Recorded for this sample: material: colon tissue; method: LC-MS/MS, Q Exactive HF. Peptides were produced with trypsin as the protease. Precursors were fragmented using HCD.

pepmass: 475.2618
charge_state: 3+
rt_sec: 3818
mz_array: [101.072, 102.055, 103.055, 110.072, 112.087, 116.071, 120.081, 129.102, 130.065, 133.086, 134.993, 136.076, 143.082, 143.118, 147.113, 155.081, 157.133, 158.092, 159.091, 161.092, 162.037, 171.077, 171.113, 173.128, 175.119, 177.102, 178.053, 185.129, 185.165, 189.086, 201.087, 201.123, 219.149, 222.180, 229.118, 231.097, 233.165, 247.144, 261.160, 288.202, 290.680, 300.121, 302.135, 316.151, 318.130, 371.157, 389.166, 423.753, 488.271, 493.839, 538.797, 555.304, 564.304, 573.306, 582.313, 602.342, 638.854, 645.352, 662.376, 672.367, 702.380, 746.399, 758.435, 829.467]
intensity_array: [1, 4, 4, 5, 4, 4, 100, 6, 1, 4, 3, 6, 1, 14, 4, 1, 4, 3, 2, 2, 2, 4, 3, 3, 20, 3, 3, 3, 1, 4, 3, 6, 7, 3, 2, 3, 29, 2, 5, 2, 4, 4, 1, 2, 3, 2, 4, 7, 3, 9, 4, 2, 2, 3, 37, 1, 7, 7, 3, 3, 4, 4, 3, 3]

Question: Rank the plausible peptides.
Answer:
#1 FLSTEAISIMRR (confidence 0.99)

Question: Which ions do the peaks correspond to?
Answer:
175.119,y1
662.376,y5
423.753,y7^2+
488.271,y8^2+
538.797,y9^2+
582.313,y10^2+
638.854,y11^2+
261.160,b2
158.092,y1-17
645.352,y5-17
758.435,y6-17
829.467,y7-17
573.306,y10-18^2+
233.165,a2
157.133,internal AI-28
161.092,internal ST-28
171.077,internal ST-18
173.128,internal LS-28
185.129,internal AI
189.086,internal ST
201.087,internal EA
201.123,internal LS
231.097,internal TE
300.121,internal STE-18
302.135,internal TEA
318.130,internal STE
389.166,internal STEA
102.055,immonium E
112.087,immonium R-17
120.081,immonium F

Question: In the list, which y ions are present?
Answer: y1, y5, y7, y8, y9, y10 and y11.

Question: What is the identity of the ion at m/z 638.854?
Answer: The peak at m/z 638.854 is y11^2+: the last 11 residues (LSTEAISIMRR), charge 2+.